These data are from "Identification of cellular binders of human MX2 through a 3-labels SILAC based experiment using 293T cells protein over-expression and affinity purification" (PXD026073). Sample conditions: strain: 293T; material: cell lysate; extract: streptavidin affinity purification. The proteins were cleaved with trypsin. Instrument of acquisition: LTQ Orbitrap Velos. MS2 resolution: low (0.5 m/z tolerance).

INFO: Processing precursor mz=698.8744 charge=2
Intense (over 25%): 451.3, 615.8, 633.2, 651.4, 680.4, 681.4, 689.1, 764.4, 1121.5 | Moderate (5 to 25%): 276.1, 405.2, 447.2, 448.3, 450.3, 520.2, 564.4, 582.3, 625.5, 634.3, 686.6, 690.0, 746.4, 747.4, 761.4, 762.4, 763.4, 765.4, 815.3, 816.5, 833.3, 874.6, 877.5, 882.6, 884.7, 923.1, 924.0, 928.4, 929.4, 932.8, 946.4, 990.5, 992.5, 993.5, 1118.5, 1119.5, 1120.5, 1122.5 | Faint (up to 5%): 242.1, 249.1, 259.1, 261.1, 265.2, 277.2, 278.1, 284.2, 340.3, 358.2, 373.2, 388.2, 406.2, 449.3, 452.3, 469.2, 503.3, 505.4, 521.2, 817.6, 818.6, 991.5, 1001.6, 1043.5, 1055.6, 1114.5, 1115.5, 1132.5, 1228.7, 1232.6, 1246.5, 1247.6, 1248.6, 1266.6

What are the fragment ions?
y9: 1121.5
y5: 651.4
y6: 764.4
b5: 633.2
y3: 451.3
b6: 746.4
y8: 992.5
y9 M+1: 1122.5
b2: 276.1
b7-H2O: 815.3
b8-H2O: 928.4
y4: 564.4
y7: 877.5
y6 M+1: 765.4
b8: 946.4
y10²⁺: 625.5
b4: 520.2
b3: 405.2
b7: 833.3
y8 M+1: 993.5
b2-NH3: 259.1
b9: 1132.5
b9-H2O: 1114.5
y2: 265.2
b4 M+1: 521.2
y3 M+1: 452.3
b10: 1246.5
b3 M+1: 406.2
b4-NH3: 503.3
b10 M+1: 1247.6

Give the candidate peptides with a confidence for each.
FQEDIISIWNK(+4), very high

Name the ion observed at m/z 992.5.
The peak at m/z 992.5 is assigned to y8, which represents the last 8 residues (DIISIWNK), charge 1+.

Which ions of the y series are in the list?
y2, y3, y4, y5, y6, y7, y8, y9 and y10.

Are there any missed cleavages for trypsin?
The peptide contains none.